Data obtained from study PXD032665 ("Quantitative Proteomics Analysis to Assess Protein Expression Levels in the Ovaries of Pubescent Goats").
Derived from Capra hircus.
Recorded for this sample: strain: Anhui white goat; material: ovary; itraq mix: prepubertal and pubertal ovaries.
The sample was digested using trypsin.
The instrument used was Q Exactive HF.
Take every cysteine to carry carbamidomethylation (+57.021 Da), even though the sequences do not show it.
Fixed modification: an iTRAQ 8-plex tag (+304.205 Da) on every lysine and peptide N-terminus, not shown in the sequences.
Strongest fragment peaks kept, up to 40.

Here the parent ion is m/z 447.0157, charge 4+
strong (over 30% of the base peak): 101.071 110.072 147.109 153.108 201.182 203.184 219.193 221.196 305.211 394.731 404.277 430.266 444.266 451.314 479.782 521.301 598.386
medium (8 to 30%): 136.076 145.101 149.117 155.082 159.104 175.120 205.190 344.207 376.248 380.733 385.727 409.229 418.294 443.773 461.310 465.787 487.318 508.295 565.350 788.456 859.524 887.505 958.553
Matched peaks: {"y(1)": 451.31, "y(2)": 598.39, "b(1)": 461.31, "b(3)^2+": 344.21, "b(4)": 788.46, "b(4)^2+": 394.73, "b(5)^2+": 444.27, "b(6)": 958.55, "b(6)^2+": 479.78, "b(4)-H2O^2+": 385.73, "b(7)-H2O^2+": 521.30, "imm Q": 101.07, "intact tag": 305.21}
Ranked matches:
1. RPETVATQFK: 0.99
Mods: only the fixed ones
Precursor mass error: -3.9 ppm
Bonds covered: 7 of 9
Precursor neutral mass: 1784.034 Da